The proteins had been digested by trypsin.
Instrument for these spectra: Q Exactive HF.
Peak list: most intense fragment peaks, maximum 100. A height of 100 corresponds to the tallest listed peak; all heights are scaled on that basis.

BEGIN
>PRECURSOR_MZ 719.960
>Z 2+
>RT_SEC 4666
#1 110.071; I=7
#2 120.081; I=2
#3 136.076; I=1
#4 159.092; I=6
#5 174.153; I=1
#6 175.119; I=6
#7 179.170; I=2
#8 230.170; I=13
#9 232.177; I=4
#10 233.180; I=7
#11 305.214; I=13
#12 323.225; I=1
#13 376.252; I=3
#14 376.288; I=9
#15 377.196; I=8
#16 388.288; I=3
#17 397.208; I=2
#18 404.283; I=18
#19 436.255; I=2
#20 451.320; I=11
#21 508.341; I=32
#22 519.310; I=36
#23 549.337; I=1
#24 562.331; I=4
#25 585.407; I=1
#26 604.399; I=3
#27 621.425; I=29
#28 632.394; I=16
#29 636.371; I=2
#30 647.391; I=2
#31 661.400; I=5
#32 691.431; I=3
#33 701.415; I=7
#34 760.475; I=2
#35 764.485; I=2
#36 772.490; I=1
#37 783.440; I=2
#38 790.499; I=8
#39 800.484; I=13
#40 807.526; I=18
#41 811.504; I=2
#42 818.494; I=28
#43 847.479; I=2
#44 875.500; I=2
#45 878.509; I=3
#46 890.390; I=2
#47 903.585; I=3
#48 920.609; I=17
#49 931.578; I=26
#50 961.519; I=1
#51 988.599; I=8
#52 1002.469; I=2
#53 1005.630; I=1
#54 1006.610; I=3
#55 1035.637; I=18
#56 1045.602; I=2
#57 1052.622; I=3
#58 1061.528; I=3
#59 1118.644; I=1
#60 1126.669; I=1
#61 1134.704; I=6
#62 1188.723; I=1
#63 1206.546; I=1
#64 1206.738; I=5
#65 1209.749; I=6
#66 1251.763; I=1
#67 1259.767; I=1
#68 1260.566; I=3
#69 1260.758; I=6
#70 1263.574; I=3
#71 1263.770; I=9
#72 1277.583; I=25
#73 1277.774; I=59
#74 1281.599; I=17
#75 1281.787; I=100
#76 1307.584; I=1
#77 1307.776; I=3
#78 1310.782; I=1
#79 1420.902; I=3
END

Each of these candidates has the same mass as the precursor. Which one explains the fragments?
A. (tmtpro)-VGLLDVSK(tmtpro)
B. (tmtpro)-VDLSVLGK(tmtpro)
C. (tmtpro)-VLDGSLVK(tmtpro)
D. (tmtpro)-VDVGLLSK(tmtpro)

B
Matched ions (b and y): 4 for A, 12 for B, 6 for C and 6 for D.

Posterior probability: 0.99
What each peak is: 451.320 y1, 508.341 y2, 621.425 y3, 807.526 y5, 920.609 y6, 1035.637 y7, 404.283 b1, 519.310 b2, 632.394 b3, 818.494 b5, 931.578 b6, 988.599 b7, 790.499 y5-NH3, 903.585 y6-NH3, 701.415 b4-H2O, 800.484 b5-H2O, 376.288 a1, 604.399 a3, 305.214 whole tag